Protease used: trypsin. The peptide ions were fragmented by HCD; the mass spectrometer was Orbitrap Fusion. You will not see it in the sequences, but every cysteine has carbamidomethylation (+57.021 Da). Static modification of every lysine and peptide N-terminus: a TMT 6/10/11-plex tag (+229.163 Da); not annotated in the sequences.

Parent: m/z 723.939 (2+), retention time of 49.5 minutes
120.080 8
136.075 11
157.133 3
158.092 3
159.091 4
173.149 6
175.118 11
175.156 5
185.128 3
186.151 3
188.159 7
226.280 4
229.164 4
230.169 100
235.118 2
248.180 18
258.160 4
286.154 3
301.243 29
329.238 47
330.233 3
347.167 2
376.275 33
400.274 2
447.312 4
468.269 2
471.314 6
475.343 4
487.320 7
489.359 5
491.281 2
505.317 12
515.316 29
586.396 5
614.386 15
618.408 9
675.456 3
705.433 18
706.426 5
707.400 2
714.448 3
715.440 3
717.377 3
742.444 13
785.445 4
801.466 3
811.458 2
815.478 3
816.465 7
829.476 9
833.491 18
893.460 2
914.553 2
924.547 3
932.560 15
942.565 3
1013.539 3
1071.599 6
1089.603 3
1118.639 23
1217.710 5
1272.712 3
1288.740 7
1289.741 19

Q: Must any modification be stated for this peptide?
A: No reportable modification.

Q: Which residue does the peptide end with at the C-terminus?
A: The residue is lysine (K).

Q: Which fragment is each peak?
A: W immonium = 159.09; intact tag = 230.17; int(WV-CO) = 258.16; int(WV) = 286.15; a1 = 301.24; b1 = 329.24; y1 = 376.28; a2 = 487.32; y2 = 505.32; b2 = 515.32; a3 = 586.40; b3 = 614.39; y4 = 705.43; a4 = 714.45; b4 = 742.44; b5-H2O = 811.46; y5-H2O = 815.48; y5-NH3 = 816.47; b5 = 829.48; y5 = 833.49; y6-H2O = 914.55; b6-H2O = 924.55; y6 = 932.56; b6 = 942.57; b7 = 1071.60; y7 = 1118.64

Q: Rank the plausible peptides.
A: VWVQSLEK, 0.99